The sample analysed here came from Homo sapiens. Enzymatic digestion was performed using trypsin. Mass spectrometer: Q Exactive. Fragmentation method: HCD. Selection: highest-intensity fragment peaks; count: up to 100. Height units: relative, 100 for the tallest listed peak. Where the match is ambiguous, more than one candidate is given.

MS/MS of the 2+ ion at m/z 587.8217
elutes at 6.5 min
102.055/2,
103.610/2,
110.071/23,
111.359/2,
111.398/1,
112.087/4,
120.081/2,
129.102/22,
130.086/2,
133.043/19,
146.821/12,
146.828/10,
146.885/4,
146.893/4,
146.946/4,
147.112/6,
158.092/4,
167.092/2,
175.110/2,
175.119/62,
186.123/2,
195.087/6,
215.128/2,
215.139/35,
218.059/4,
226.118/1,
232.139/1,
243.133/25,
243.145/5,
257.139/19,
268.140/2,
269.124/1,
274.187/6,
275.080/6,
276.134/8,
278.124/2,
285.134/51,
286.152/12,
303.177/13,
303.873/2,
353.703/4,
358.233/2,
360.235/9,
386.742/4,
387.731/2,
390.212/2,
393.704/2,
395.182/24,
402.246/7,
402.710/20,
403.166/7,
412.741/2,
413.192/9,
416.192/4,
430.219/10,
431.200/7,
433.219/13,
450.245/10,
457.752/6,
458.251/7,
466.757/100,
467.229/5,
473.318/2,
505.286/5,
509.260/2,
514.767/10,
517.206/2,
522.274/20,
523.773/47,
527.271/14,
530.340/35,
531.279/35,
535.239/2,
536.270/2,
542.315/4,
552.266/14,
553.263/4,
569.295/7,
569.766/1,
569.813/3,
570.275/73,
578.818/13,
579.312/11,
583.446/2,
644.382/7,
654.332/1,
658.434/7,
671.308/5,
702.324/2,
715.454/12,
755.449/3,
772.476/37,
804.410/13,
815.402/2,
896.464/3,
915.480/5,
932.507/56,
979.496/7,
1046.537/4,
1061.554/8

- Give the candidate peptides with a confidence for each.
  #1 LEC(+57.02)GGKGLGRK, 99%

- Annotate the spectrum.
  466.757 y9^2+, 932.507 y9, 772.476 y8, 530.340 y5, 531.279 y10^2+, 215.139 a2, 243.133 b2, 129.102 y1-H2O, 522.274 y10-H2O^2+, 133.043 imm C(cam), 578.818 precursor-H2O^2+, 715.454 y7, 579.312 precursor-NH3^2+, 514.767 b10^2+, 360.235 y3, 1061.554 y10, 403.166 b3, 658.434 y6, 275.080 C(+57.02)GG internal, 147.112 y1, 915.480 y9-NH3, 243.145 GGK internal, 386.742 y8^2+, 112.087 imm R-NH3, 218.059 C(+57.02)G internal, 755.449 y8-NH3, 517.206 b5, 186.123 GK internal, 473.318 y4, 815.402 b8, 702.324 b7, 130.086 y1-NH3, 358.233 y7^2+, 102.055 imm E

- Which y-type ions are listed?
  y1, y3, y4, y5, y6, y7, y8, y9 and y10.

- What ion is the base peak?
  The peak at m/z 466.757 comes from y9^2+, that is, the last 9 residues (CGGKGLGRK), charge 2+.